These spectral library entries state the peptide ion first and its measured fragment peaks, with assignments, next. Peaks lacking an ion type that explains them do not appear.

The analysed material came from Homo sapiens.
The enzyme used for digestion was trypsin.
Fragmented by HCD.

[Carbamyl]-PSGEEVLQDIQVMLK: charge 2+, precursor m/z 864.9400
* 129.10|24 (y1-H2O+)
* 130.09|14 (y1-NH3+)
* 141.07|16 (b1+)
* 147.11|29 (y1+)
* 185.16|18 (VL-CO internal)
* 210.09|6 (b2-H2O+)
* 213.16|23 (VL internal)
* 228.10|21 (b2+)
* 228.13|6 (QV internal)
* 242.15|9 (LQ internal)
* 259.09|12 (EE internal)
* 260.20|24 (y2+)
* 267.11|34 (b3-H2O+)
* 285.12|16 (b3+)
* 316.11|16 (GEE internal)
* 357.17|13 (LQD internal)
* 391.24|32 (y3+)
* 396.15|20 (b4-H2O+)
* 403.15|10 (SGEE internal)
* 414.16|43 (b4+)
* 456.24|10 (VLQD internal)
* 470.26|10 (EVLQ internal)
* 490.31|27 (y4+)
* 525.19|23 (b5-H2O+)
* 543.20|67 (b5+)
* 585.33|100 (y10-NH3++)
* 618.36|17 (y5+)
* 642.27|34 (b6+)
* 731.45|17 (y6+)
* 846.47|32 (y7+)
* 957.51|16 (y8-NH3+)
* 974.54|39 (y8+)
* 1087.62|66 (y9+)
* 1186.67|24 (y10+)
* 1315.74|19 (y11+)
P(correct): 0.99